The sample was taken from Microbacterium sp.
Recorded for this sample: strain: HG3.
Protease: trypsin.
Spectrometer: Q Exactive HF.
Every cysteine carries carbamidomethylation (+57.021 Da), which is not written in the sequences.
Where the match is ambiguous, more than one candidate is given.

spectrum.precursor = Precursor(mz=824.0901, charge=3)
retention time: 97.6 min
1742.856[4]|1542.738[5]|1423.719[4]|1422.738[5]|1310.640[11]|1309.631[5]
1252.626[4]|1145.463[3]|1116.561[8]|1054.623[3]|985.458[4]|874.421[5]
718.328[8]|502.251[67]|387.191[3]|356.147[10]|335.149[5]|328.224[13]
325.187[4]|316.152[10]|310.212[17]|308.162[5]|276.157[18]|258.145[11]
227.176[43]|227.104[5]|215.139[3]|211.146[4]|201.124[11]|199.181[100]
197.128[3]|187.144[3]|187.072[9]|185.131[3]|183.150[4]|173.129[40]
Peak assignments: 276.157: y2, 502.251: y4, 718.328: y6, 874.421: y8, 1252.626: y11, 1309.631: y12, 1422.738: y13, 227.176: b2, 328.224: b3, 258.145: y2-H2O, 387.191: y3-H2O, 985.458: y9-NH3, 310.212: b3-H2O, 199.181: a2, 173.129: int. TV-CO, 187.072: int. DA, 187.144: int. IT-CO, 197.128: int. IT-H2O, 201.124: int. TV, 215.139: int. IT, 227.104: int. PE, 316.152: int. TVD, 356.147: int. PEE, 1310.640: y12 isotope
Assignment: LITVDAADTFLGHLQGVTDPEEK picked at isotope +1
Reliability: 0.50
Other possibilities: LITVDAADTFLGHLEGVTDPEEK [0.40]